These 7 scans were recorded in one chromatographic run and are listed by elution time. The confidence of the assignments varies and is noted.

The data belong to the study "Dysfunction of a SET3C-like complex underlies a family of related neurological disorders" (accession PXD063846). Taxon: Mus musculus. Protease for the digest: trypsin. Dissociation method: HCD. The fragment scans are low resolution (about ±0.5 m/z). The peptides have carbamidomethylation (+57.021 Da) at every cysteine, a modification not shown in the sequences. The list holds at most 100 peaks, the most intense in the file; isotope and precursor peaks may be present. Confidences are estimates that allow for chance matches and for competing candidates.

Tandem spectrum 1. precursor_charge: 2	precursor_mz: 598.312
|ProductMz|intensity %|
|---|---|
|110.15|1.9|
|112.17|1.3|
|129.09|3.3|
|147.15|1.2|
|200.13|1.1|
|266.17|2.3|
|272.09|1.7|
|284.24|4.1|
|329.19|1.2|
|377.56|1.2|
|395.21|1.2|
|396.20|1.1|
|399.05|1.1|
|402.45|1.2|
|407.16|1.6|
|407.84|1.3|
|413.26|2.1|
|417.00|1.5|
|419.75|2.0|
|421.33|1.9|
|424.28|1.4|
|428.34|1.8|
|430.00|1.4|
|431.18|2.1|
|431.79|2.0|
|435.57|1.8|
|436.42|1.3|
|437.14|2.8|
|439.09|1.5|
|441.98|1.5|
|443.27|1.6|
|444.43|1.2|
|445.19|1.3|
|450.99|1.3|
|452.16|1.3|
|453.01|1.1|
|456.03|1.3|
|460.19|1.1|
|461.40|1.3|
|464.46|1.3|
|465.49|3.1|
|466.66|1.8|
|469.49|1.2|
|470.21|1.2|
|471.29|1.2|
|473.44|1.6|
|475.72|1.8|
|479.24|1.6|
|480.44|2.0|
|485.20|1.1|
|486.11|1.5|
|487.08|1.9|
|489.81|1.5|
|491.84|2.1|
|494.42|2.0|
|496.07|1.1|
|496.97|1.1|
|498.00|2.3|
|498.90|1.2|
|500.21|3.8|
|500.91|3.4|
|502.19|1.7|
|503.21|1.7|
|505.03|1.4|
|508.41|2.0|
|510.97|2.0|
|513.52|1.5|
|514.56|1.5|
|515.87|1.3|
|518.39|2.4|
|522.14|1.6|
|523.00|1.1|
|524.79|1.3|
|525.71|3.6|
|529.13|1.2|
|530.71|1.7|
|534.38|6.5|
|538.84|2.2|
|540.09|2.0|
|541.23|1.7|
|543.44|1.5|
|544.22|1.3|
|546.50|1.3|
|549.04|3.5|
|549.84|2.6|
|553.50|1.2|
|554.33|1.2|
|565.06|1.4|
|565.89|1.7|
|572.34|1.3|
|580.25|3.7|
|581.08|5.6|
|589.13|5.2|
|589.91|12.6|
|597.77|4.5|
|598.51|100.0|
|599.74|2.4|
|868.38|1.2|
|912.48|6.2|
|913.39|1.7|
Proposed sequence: KAQQNNVEHK
Match probability: 99%
Other possibilities: nothing close
Explained peaks:
| m/z | ion |
|---|---|
| 110.15 | H immonium |
| 129.09 | y1-18 |
| 147.15 | y1 |
| 200.13 | b2 |
| 266.17 | y2-18 |
| 284.24 | y2 |
| 413.26 | y3 |
| 428.34 | a4 |
| 534.38 | y9^2 |
| 589.13 | precursor-18^2 |
| 868.38 | y7 |
| 912.48 | b8 |
| 913.39 | b8 M+1 |

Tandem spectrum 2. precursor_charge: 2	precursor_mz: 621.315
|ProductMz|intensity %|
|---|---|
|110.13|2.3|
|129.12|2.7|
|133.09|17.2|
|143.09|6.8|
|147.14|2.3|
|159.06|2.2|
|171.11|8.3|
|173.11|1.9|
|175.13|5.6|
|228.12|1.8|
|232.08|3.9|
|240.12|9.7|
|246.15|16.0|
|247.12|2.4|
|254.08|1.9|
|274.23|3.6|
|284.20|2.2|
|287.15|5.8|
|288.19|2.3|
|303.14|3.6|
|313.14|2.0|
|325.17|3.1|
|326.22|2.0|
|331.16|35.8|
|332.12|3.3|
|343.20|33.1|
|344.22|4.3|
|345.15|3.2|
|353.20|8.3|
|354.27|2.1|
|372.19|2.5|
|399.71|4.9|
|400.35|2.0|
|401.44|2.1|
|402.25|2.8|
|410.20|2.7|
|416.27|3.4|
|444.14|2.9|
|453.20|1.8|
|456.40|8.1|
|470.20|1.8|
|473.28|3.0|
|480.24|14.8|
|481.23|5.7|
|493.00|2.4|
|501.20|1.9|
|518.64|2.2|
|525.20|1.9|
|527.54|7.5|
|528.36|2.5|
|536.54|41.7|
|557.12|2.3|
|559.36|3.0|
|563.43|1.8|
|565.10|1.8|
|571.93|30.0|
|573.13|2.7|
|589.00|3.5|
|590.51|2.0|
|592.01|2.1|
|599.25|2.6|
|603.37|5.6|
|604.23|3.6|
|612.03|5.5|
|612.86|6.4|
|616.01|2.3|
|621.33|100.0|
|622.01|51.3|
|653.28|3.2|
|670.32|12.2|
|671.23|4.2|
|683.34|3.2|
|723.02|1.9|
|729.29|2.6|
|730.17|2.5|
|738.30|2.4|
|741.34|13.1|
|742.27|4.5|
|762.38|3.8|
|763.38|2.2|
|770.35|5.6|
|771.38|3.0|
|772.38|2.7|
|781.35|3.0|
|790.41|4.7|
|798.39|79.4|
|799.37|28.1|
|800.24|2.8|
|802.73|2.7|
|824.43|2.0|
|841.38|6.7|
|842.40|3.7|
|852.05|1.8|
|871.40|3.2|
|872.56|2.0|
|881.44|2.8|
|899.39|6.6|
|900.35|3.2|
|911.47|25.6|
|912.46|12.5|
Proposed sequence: VACIGAW[Trp->Kynurenin]HPAR
Match probability: 90%
Other possibilities: nothing close
Explained peaks:
| m/z | ion |
|---|---|
| 110.13 | H immonium |
| 143.09 | a2 |
| 171.11 | b2 |
| 175.13 | y1 |
| 228.12 | y2-18 |
| 246.15 | y2 |
| 303.14 | a3 |
| 313.14 | b3-18 |
| 325.17 | y3-18 |
| 331.16 | b3 |
| 343.20 | y3 |
| 416.27 | a4 |
| 444.14 | b4 |
| 456.40 | y8^2 |
| 480.24 | y4 |
| 481.23 | y4 M+1 |
| 501.20 | b5 |
| 536.54 | y9^2 |
| 571.93 | y10^2 |
| 653.28 | y5-17 |
| 670.32 | y5 |
| 671.23 | y5 M+1 |
| 741.34 | y6 |
| 742.27 | y6 M+1 |
| 762.38 | b7 |
| 763.38 | b7 M+1 |
| 781.35 | y7-17 |
| 798.39 | y7 |
| 799.37 | y7 M+1 |
| 881.44 | b8-18 |
| 899.39 | b8 |
| 900.35 | b8 M+1 |
| 911.47 | y8 |
| 912.46 | y8 M+1 |

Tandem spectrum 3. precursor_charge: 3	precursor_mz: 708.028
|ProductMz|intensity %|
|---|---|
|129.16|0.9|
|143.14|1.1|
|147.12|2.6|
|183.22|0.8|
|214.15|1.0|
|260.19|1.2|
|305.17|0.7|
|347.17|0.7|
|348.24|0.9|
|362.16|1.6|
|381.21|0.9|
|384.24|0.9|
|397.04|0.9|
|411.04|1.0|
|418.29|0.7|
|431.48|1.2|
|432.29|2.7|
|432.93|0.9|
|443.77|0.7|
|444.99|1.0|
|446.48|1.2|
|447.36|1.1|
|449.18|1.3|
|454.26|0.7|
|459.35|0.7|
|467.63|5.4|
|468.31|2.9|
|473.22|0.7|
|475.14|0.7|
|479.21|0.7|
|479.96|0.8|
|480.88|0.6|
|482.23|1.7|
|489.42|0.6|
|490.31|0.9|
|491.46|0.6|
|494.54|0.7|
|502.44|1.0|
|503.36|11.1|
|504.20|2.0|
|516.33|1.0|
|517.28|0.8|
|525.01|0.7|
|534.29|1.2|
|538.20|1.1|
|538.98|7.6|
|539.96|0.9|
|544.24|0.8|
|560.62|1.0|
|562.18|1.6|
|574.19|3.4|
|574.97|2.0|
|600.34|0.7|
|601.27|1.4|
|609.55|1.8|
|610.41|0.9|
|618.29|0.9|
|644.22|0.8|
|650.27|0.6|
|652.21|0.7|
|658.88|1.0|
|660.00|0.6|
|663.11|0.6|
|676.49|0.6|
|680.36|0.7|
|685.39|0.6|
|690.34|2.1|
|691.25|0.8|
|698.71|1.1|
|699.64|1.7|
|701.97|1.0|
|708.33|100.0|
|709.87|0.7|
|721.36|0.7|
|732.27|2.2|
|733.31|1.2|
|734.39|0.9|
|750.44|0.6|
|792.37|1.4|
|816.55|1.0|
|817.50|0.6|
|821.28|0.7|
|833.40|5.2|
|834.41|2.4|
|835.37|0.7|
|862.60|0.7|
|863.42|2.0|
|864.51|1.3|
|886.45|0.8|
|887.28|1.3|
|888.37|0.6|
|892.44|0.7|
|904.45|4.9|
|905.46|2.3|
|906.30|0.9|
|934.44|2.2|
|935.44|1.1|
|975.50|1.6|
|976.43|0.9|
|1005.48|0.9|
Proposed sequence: LAQQ[Deamidated]HAAAAAAAAAATNQQGSAK
Match probability: 75%
Other possibilities: LAQ[Deamidated]QHAAAAAAAAAATNQQGSAK [20%]
Explained peaks, assuming the first:
| m/z | ion |
|---|---|
| 147.12 | y1 |
| 305.17 | y3 |
| 362.16 | y4 |
| 432.29 | b9^2 |
| 467.63 | b10^2 |
| 473.22 | y5-17 |
| 490.31 | y5 |
| 503.36 | b11^2 |
| 538.98 | b12^2 |
| 574.19 | b13^2 |
| 600.34 | y6-18 |
| 618.29 | y6 |
| 650.27 | b6 |
| 721.36 | b7 |
| 732.27 | y7 |
| 733.31 | y7 M+1 |
| 792.37 | b8 |
| 833.40 | y8 |
| 834.41 | y8 M+1 |
| 863.42 | b9 |
| 864.51 | b9 M+1 |
| 886.45 | y9-18 |
| 904.45 | y9 |
| 934.44 | b10 |
| 935.44 | b10 M+1 |
| 975.50 | y10 |
| 976.43 | y10 M+1 |
| 1005.48 | b11 |

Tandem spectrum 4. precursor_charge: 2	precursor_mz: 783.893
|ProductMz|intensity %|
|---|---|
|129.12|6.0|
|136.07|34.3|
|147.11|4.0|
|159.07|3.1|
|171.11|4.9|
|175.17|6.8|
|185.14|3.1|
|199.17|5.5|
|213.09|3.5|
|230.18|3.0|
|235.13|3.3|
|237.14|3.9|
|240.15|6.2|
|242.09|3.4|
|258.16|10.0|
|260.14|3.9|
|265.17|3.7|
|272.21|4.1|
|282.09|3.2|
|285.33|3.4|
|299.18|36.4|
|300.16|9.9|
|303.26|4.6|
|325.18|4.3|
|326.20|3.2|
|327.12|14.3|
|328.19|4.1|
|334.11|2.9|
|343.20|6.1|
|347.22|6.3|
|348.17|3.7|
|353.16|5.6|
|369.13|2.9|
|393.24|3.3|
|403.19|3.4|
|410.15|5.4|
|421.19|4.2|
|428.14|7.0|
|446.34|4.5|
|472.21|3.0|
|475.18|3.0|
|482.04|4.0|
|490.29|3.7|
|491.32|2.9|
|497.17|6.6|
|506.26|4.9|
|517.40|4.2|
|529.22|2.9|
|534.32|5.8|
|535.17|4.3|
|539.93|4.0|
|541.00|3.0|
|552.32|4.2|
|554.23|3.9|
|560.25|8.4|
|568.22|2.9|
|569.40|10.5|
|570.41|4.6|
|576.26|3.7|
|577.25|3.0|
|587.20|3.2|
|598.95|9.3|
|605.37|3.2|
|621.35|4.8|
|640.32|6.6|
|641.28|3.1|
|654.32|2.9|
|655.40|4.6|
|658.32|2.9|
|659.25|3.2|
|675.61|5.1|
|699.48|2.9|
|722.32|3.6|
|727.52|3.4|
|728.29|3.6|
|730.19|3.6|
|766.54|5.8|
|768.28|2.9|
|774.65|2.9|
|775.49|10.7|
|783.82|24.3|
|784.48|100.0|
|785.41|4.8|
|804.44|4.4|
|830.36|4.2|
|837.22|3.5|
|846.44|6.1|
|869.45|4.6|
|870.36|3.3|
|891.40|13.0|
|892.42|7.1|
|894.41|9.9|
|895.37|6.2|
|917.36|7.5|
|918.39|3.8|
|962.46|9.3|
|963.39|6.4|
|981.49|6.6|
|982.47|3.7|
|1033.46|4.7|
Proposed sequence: LGSLYAASEDQEKR
Match probability: 99%
Other possibilities: nothing close
Explained peaks:
| m/z | ion |
|---|---|
| 136.07 | Y immonium |
| 171.11 | b2 |
| 175.17 | y1 |
| 230.18 | a3 |
| 240.15 | b3-18 |
| 258.16 | b3 |
| 303.26 | y2 |
| 343.20 | a4 |
| 353.16 | b4-18 |
| 446.34 | y7^2 |
| 506.26 | a5 |
| 534.32 | b5 |
| 560.25 | y4 |
| 598.95 | y10^2 |
| 605.37 | b6 |
| 727.52 | y13^2 |
| 804.44 | y6 |
| 891.40 | y7 |
| 962.46 | y8 |
| 963.39 | y8 M+1 |
| 1033.46 | y9 |

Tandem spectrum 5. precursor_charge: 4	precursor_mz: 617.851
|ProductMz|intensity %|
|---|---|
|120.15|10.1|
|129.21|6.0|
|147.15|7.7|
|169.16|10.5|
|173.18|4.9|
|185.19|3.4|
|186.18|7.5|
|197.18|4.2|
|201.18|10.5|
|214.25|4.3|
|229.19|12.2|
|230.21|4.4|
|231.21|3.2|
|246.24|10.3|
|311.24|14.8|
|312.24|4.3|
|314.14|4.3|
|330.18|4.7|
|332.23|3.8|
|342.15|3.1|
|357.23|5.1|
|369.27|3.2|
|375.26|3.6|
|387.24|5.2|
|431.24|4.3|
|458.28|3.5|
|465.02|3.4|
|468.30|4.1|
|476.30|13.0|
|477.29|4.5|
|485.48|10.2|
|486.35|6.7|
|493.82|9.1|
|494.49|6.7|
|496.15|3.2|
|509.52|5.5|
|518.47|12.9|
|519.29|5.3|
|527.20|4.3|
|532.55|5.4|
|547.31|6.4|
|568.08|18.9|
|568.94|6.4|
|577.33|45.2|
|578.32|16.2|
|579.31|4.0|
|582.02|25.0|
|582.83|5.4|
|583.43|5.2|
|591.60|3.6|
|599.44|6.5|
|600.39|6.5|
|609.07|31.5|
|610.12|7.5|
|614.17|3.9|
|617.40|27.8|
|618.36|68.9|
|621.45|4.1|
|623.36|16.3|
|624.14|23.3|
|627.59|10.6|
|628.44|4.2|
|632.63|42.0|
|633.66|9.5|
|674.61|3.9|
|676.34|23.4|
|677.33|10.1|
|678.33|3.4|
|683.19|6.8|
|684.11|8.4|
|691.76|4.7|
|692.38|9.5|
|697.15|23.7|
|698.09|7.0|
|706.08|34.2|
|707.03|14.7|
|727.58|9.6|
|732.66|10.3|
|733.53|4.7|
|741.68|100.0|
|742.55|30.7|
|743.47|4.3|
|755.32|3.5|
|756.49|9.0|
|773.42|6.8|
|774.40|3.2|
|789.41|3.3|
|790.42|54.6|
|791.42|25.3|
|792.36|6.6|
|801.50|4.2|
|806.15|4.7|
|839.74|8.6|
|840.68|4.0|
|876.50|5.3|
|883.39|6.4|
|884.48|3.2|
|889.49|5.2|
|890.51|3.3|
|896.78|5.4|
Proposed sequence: VETGVLKPGMVVTVAPVNVTTEVK via the M+1 peak
Match probability: 80%
Other possibilities: VETGVLKPGMVVTVAPVN[Deamidated]VTTEVK [10%]
Explained peaks, assuming the first:
| m/z | ion |
|---|---|
| 147.15 | y1 |
| 201.18 | a2 |
| 229.19 | b2 or y2-17 |
| 246.24 | y2 |
| 330.18 | b3 |
| 357.23 | y3-18 |
| 375.26 | y3 |
| 387.24 | b4 |
| 468.30 | b5-18 |
| 476.30 | y4 |
| 477.29 | y4 M+1 |
| 493.82 | y9^2 |
| 577.33 | y5 |
| 578.32 | y5 M+1 |
| 599.44 | b6 |
| 676.34 | y6 |
| 677.33 | y6 M+1 |
| 697.15 | b14-18^2 |
| 706.08 | b14^2 |
| 727.58 | b7 |
| 732.66 | b15-18^2 |
| 741.68 | b15^2 |
| 773.42 | y7-17 |
| 774.40 | y7-17 M+1 |
| 790.42 | y7 |
| 791.42 | y7 M+1 |
| 839.74 | b17^2 |
| 889.49 | y8 |
| 890.51 | y8 M+1 |

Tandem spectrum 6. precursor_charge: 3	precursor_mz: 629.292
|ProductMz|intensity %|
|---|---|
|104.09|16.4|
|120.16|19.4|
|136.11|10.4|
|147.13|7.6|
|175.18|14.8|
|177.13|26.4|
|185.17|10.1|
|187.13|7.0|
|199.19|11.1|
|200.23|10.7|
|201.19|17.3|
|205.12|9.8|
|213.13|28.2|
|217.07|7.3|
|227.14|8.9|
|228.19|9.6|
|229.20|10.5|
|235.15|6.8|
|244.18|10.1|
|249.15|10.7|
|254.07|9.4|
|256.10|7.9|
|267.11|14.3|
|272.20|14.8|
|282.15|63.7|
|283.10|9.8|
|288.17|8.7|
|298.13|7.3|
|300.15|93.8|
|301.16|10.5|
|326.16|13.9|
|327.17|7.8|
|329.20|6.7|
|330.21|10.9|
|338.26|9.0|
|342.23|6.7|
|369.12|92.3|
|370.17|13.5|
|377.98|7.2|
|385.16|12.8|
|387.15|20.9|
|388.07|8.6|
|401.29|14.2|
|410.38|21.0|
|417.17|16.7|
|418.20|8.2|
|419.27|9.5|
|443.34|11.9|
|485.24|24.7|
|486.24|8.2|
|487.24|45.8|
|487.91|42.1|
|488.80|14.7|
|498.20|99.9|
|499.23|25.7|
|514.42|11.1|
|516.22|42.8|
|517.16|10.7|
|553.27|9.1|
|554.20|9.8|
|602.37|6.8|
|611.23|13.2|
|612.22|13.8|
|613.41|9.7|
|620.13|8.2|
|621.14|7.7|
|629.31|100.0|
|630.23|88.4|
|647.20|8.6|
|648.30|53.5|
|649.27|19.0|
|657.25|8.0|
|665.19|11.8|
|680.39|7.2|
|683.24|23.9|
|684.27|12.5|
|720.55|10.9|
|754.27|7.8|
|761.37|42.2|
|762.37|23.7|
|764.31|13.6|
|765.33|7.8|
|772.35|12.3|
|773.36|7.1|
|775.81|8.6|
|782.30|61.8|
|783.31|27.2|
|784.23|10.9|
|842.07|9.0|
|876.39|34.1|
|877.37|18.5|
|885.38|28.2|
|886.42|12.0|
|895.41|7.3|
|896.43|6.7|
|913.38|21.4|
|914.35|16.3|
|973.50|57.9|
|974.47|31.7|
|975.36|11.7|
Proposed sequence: EHPW[Trp->Kynurenin]EVMPDLYFYR
Match probability: 85%
Other possibilities: nothing close
Explained peaks:
| m/z | ion |
|---|---|
| 104.09 | M immonium |
| 120.16 | F immonium |
| 136.11 | Y immonium |
| 175.18 | y1 |
| 267.11 | b2 |
| 338.26 | y2 |
| 342.23 | b5^2 |
| 485.24 | y3 |
| 486.24 | y3 M+1 |
| 487.24 | y7^2 |
| 554.20 | b4 |
| 602.37 | y9^2 |
| 648.30 | y4 |
| 649.27 | y4 M+1 |
| 683.24 | b5 |
| 684.27 | b5 M+1 |
| 754.27 | a6 |
| 761.37 | y5 |
| 762.37 | y5 M+1 |
| 764.31 | b6-18 |
| 765.33 | b6-18 M+1 |
| 782.30 | b6 |
| 783.31 | b6 M+1 |
| 876.39 | y6 |
| 877.37 | y6 M+1 |
| 895.41 | b7-18 |
| 913.38 | b7 |
| 973.50 | y7 |
| 974.47 | y7 M+1 |

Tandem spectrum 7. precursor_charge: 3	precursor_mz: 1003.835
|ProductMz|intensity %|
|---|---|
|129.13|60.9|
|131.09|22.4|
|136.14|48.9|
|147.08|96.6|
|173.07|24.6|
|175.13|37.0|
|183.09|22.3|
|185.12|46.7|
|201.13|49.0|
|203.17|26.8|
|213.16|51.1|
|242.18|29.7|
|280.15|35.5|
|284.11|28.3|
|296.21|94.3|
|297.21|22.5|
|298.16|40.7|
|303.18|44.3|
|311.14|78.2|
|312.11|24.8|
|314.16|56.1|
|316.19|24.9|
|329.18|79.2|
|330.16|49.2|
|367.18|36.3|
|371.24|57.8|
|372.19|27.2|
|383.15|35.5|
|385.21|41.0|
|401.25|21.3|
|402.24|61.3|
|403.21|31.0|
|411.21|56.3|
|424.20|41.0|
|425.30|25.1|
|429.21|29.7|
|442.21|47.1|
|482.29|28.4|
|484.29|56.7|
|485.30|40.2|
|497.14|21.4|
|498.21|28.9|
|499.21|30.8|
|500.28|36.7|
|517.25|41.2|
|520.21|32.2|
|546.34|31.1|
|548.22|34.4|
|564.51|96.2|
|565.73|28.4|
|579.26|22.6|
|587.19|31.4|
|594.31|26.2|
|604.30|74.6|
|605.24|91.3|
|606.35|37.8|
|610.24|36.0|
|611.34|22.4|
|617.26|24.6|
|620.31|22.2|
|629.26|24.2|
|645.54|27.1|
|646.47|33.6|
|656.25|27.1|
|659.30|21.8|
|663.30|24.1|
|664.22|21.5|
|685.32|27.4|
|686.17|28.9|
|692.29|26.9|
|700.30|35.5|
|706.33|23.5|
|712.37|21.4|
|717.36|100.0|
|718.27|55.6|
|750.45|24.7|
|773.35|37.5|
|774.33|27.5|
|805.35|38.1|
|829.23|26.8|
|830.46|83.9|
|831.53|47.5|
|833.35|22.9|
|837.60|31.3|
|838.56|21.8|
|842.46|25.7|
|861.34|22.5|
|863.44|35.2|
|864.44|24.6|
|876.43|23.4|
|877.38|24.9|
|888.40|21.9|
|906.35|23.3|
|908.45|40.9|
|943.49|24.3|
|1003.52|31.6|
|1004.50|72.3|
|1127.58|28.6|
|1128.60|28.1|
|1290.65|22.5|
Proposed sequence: no reliable match